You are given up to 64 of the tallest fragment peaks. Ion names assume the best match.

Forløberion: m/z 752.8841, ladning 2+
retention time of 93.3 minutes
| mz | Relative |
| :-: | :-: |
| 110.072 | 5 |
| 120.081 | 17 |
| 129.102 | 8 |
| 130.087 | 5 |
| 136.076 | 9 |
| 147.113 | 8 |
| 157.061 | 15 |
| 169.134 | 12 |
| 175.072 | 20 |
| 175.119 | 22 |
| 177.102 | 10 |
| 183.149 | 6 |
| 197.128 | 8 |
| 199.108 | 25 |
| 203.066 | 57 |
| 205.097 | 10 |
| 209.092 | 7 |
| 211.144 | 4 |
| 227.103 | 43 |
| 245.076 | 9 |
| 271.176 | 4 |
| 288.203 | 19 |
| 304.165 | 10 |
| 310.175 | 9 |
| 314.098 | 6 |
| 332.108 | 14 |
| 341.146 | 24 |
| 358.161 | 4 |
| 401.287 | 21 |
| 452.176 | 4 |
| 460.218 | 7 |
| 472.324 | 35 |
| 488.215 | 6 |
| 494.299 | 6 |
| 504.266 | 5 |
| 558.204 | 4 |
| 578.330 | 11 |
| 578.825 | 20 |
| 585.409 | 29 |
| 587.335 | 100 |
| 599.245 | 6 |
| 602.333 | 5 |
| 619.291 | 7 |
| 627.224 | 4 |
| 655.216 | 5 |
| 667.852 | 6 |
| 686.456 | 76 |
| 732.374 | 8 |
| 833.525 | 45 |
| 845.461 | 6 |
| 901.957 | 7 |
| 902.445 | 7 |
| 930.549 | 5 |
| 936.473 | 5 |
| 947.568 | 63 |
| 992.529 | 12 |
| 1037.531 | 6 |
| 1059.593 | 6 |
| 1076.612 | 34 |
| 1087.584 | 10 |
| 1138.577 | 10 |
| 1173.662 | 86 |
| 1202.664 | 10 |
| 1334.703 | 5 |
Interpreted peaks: y10(2+) 587.335; y10 1173.662; y6 686.456; y8 947.568; b2 203.066; y7 833.525; internal-EP 227.103; y4 472.324; y9 1076.612; y5 585.409; internal-EP-CO 199.108; internal-PEN 341.146; y1 175.119; y3 401.287; y10-NH3(2+) 578.825; a2 175.072; y2 288.203; immonium F 120.081; b3 332.108; y10-H2O(2+) 578.330; internal-DE 245.076; internal-EP-H2O 209.092; b3-H2O 314.098; y9-NH3 1059.593; internal-PENF 488.215; b6-NH3 655.216; y8-NH3 930.549; b5 558.204; y2-NH3 271.176
Interpretation: SDEPENFTLALLR - 99%
Modifications: none
Chemical formula: C66H105N17O23
Monoisotopic mass: 1503.7569 Da
Backbone bonds with an ion: 11 of 12
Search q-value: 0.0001
Measured neutral mass: 1503.754 Da
Order not shown by the fragments: S1-D2

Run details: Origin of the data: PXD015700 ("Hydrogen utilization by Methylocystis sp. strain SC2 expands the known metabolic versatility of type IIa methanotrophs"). The material is from Methylocystis hydrogenophila. Experimental condition: strain: SC2; material: cells. The sample was digested using trypsin. Data acquired on Q Exactive.